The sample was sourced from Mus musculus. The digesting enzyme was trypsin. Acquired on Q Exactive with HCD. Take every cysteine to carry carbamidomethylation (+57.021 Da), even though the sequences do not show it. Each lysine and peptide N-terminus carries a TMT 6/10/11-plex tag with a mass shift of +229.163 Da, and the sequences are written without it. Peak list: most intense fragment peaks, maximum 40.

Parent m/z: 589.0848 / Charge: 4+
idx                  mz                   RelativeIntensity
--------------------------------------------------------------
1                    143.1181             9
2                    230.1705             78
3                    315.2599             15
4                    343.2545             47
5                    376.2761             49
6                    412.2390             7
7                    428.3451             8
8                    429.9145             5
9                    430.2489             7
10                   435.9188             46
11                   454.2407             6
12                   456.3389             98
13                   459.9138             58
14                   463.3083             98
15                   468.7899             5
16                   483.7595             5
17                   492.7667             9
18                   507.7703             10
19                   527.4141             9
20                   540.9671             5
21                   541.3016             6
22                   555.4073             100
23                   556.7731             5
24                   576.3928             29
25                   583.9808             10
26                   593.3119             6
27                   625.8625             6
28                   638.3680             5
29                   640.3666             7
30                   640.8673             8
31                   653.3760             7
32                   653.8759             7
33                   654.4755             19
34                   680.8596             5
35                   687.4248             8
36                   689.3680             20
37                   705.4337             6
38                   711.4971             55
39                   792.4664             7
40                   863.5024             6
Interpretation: ILVVGIGNSAADIASELSK with a potassium ion in place of a proton (+37.956 Da); the site is not settled
Match probability: 90%
Source protein: Dimethylaniline monooxygenase [N-oxide-forming] 2 (Fmo2, Q8K2I3) | Position in protein: 187-205 | Taxon: Mus musculus | Measured neutral mass: 2352.310 Da
Ions assigned: 376.28 y1, 463.31 y2, 576.39 y3, 705.43 y4, 792.47 y5, 863.50 y6, 343.25 b1, 456.34 b2, 555.41 b3, 654.48 b4, 711.50 b5, 687.42 y4-18, 556.77 y8-17^2, 315.26 a1, 428.35 a2, 527.41 a3, 230.17 tag ion